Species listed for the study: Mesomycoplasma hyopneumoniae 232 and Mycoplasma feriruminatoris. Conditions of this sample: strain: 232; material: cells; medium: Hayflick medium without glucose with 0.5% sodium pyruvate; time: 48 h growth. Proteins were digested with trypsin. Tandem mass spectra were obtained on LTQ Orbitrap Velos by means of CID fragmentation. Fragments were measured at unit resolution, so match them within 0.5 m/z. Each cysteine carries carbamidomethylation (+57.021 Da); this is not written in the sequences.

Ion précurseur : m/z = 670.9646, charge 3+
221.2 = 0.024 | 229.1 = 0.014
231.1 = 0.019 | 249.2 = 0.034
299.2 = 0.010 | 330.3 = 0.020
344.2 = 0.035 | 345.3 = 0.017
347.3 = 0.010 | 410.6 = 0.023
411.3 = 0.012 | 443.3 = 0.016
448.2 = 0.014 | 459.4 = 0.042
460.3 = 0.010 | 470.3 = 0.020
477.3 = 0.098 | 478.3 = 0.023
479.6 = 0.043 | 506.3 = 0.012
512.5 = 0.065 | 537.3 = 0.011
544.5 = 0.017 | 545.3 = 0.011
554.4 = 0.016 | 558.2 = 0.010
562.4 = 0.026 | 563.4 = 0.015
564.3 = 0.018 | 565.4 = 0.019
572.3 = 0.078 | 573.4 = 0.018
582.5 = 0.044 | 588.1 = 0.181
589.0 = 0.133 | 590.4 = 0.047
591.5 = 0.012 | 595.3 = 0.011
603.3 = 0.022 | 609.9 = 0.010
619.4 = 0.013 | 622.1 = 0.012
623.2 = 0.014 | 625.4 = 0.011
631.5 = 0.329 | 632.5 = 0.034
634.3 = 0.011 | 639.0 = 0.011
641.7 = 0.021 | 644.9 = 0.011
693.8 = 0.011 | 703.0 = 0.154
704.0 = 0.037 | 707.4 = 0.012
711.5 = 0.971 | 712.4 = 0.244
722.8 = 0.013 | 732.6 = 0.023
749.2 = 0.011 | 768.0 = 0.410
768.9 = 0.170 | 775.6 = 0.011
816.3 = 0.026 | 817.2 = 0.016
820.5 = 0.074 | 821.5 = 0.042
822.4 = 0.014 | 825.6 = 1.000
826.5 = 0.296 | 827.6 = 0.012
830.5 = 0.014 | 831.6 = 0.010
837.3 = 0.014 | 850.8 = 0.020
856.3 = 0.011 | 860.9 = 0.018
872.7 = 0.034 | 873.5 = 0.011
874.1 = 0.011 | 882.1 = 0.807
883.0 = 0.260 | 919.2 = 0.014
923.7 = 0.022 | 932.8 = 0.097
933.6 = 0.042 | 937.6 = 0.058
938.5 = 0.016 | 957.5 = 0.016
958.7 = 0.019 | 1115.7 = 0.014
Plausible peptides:
1. FTIDICSGCHPQFTGDR (99%)
Modified residues: only the fixed ones
Formula: C85H127N25O28S2
Bond coverage: 8 of 16
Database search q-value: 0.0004
Protein match: 50S ribosomal protein L31 (rpmE, Q600K0)
Species: Mesomycoplasma hyopneumoniae
Fragment assignments:
221.2 → a2+
249.2 → b2+
330.3 → y3-NH3+
344.2 → b3-H2O+
459.4 → b4-H2O+
460.3 → b4-H2O+ 13C
470.3 → y8-H2O++
477.3 → b4+
478.3 → b4+ 13C
562.4 → a5+
572.3 → b5-H2O+
573.4 → b5-H2O+ 13C
588.1 → y10++
590.4 → b5+
591.5 → b5+ 13C
631.5 → y11++
711.5 → y12++
768.0 → y13++
816.3 → y14-H2O++
820.5 → y7+
821.5 → y7+ 13C
825.6 → y14++
882.1 → y15++
932.8 → y16++